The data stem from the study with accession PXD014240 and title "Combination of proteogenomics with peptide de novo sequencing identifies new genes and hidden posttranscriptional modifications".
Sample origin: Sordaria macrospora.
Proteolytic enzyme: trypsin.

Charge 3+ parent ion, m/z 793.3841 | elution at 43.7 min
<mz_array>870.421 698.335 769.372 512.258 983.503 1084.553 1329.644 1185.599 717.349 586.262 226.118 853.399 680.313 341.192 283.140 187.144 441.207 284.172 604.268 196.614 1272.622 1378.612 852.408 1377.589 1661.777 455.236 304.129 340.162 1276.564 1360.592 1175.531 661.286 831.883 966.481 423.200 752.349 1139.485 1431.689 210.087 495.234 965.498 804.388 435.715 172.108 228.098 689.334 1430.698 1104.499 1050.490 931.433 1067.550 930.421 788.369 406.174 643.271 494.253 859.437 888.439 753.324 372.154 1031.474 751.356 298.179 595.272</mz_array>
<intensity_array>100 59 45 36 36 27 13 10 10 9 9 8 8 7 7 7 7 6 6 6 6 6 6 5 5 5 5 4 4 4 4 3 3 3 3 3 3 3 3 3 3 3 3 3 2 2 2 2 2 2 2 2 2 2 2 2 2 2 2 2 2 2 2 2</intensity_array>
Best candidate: GPQGTYLSGSTGSTTITAWGNGHK
Estimated probability: 99%
Mods: none
Theoretical neutral mass: 2377.1299 Da
Mass error: +0.3 ppm
Explained intensity: 84%
Order not fixed by the main ion series: G1-Q3, G9-S10, H23-K24
Assignments: 226.118 = int(PQ) | 283.140 = b3 | 284.172 = y2 | 340.162 = b4 | 341.192 = y3 | 423.200 = b5-H2O | 435.715 = y8(2+) | 441.207 = b5 | 455.236 = y4 | 495.234 = y5-NH3 | 512.258 = y5 | 586.262 = b6-H2O | 604.268 = b6 | 698.335 = y6 | 717.349 = b7 | 752.349 = y7-NH3 | 769.372 = y7 | 804.388 = b8 | 852.408 = y8-H2O | 853.399 = y8-NH3 | 870.421 = y8 | 930.421 = b10-H2O | 965.498 = y9-H2O | 966.481 = y9-NH3 | 983.503 = y9 | 1031.474 = b11-H2O | 1084.553 = y10 | 1175.531 = b13-H2O | 1185.599 = y11 | 1272.622 = y12 | 1276.564 = b14-H2O | 1329.644 = y13 | 1378.612 = b15-NH3 | 1430.698 = y14 | 1431.689 = y14 M+1 | 1661.777 = y17